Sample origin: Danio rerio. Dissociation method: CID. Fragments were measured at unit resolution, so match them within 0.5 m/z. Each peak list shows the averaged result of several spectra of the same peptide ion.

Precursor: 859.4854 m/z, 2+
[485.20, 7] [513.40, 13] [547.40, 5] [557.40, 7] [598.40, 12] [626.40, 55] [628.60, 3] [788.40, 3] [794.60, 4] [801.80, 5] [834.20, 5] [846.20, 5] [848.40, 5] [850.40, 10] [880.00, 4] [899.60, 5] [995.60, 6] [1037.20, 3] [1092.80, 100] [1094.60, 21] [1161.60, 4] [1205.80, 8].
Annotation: 1092.80 y10+ | 626.40 b5+ | 513.40 b4+ | 598.40 a5+ | 850.40 parent-H2O++ | 1205.80 y11+ | 557.40 y5+ | 485.20 a4+ | 995.60 y9+ | 1161.60 b10+
Call: DFLHLPPEIVPATLR
Probability: 0.90
Other contenders: none in contention
Monoisotopic mass: 1716.9563 Da; Matched intensity: 76%; Bonds covered: 4 of 14